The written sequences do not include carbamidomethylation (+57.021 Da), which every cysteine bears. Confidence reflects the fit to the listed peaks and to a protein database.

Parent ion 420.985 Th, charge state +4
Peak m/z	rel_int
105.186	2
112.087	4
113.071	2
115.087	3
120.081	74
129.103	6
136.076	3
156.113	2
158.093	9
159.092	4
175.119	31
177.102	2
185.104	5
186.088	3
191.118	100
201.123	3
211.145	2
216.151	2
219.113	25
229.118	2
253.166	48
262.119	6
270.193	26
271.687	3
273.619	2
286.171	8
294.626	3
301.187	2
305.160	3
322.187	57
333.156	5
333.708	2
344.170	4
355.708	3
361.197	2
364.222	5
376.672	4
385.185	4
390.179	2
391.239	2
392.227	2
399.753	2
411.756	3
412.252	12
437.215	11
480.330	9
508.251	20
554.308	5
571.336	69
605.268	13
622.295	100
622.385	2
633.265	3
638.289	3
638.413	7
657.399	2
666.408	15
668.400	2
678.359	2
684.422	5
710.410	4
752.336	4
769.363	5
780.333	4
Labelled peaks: 412.252 is y4-NH3, 129.103 is y1-H2O, 201.123 is a2, 271.687 is y5 2+, 657.399 is y6, 301.187 is y3, 229.118 is b2
Likeliest peptide: VEGDLKGPDIDIKGPK - 0.25; or VEGDIKGPEVDIKGPK - 0.20; or VEGDLKGPEVDIKGPK - 0.20; or something unlisted - 0.35
Precursor neutral mass: 1679.911 Da
Likely also present: AFNADFR [z=2] - 175.119 is y1, 219.113 is b2, 322.187 is y2, 333.156 is b3, 437.215 is y3, 508.251 is y4, 622.295 is y5, 769.363 is y6

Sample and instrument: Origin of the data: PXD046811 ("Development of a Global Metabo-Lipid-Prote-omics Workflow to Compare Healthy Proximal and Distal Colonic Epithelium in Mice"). Organism(s): Mus musculus. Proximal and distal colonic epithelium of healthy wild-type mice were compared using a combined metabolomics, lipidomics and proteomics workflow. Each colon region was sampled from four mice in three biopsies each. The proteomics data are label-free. Digestion enzyme: trypsin. Run on Q Exactive HF-X, fragmented with HCD.